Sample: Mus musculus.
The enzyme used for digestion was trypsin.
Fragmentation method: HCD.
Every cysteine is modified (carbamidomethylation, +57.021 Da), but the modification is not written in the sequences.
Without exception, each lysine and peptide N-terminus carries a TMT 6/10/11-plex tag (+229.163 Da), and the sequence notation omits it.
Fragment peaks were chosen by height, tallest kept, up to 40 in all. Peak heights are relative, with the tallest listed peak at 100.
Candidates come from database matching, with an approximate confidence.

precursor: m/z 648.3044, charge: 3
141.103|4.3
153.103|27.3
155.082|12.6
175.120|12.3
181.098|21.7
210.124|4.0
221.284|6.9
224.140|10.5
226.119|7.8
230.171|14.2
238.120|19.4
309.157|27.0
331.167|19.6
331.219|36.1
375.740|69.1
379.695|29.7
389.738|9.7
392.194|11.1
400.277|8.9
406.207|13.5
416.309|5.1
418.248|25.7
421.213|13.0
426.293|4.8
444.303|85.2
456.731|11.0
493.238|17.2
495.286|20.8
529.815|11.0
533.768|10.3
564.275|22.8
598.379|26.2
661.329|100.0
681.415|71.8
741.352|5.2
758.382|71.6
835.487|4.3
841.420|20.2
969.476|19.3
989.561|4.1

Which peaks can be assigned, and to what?
175.120,y1 +R
406.207,y4 +GSS
493.238,y5 +S
564.275,y6 +A
661.329,y7 +P
331.167,y7++
758.382,y8 +P
379.695,y8++
331.219,b1 +T
444.303,b2 +L
598.379,b4 +PG
238.120,y5-H2O++
741.352,y8-NH3
841.420,y9-H3PO4
421.213,y9-H3PO4++
456.731,y10-H3PO4++
969.476,y11-H3PO4
533.768,y12-H3PO4++
426.293,b2-H2O
681.415,b5-H3PO4
835.487,b7-H3PO4
416.309,a2
155.082,int(PG)
226.119,int(PGA)
230.171,intact tag

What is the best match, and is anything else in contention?
TLPGT(ph)PGAT(ph)PPASGSSR
Match probability: 0.99
Alternative assignments: none